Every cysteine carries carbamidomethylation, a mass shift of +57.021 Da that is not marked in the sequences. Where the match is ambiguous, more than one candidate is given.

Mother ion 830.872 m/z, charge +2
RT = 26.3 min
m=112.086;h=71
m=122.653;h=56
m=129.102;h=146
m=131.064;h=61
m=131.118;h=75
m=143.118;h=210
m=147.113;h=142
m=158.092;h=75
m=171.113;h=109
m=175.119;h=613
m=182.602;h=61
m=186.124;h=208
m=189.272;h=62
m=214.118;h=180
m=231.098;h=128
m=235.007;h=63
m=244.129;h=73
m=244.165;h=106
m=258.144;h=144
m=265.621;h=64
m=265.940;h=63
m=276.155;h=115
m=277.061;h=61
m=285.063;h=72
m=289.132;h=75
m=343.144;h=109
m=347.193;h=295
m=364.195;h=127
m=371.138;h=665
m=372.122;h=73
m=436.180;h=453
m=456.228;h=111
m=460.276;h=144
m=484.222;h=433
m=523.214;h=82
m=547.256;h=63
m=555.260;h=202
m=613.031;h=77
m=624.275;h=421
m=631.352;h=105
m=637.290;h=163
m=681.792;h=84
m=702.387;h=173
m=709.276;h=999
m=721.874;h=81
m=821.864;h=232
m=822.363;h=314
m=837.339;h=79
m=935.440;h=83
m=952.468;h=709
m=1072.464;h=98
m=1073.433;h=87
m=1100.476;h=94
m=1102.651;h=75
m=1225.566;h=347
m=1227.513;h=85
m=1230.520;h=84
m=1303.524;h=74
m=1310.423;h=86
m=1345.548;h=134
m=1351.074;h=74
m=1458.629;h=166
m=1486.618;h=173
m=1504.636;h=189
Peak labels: 175.119 is y1+, 952.468 is y8+, 1225.566 is y11+, 681.792 is y12++, 171.113 is b2+, 436.180 is b4+, 523.214 is b5+, 709.276 is b7+, 837.339 is b8+, 1227.513 is b11+, 1486.618 is b14+, 158.092 is y1-NH3+, 289.132 is y2-NH3+, 935.440 is y8-NH3+, 1345.548 is y12-NH3+, 143.118 is a2+, 1458.629 is a14+, 821.864 is parent-H2O++, 822.363 is parent-NH3++, 112.086 is immonium R-NH3
Candidate sequences:
#1 GLQDSADQVYQGAMR, carrying a sodium ion in place of a proton (+21.982 Da) at an undetermined site - fairly high, 90%
Observed mass: 1659.729 Da

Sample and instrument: Proteins were subjected to digestion with trypsin. Data were collected on Q Exactive.